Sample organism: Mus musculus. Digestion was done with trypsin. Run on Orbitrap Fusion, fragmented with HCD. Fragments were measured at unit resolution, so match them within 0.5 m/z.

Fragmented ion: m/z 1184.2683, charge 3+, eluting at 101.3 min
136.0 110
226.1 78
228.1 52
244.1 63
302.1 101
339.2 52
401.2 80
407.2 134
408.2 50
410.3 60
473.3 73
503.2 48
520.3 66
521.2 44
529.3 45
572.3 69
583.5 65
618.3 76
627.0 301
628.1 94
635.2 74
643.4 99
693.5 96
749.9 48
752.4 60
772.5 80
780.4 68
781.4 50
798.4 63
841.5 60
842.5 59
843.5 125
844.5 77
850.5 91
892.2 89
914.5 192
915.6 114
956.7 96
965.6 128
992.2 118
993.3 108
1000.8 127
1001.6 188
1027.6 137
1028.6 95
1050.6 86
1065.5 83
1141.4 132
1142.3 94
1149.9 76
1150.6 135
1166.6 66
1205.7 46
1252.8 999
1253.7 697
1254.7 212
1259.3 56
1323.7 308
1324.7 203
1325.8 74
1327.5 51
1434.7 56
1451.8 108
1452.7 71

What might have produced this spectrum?
QDYIDYSDSGKNTLVTEAVQAPQLAAEAVNVIK (prob. 99%)

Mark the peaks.
473.3  y4
572.3  y5
643.4  y6
772.5  y7
843.5  y8
914.5  y9
1027.6  y10
1252.8  y12
627.0  y12^2
1323.7  y13
1451.8  y14
244.1  b2
407.2  b3
520.3  b4
635.2  b5
798.4  b6
850.5  b15^2
965.6  b17^2
1000.8  b18^2
1050.6  b19^2
1434.7  y14-NH3
226.1  b2-H2O
503.2  b4-NH3
618.3  b5-NH3
780.4  b6-H2O
892.2  b16-H2O^2
956.7  b17-H2O^2
992.2  b18-H2O^2
136.0  imm(Y)
408.2  b3 M+1
844.5  y8 M+1
915.6  y9 M+1
1028.6  y10 M+1
1253.7  y12 M+1
1324.7  y13 M+1
1452.7  y14 M+1

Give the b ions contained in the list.
b2, b3, b4, b5, b6, b15, b17, b18 and b19.

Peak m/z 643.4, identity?
m/z 643.4 corresponds to y6, i.e. the last 6 residues (AVNVIK), charge 1+.

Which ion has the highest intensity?
The peak at m/z 1252.8 comes from y12, that is, the last 12 residues (PQLAAEAVNVIK), charge 1+.

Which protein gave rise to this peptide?
H/ACA ribonucleoprotein complex subunit DKC1 (Dkc1, Q9ESX5), residues 414 to 446.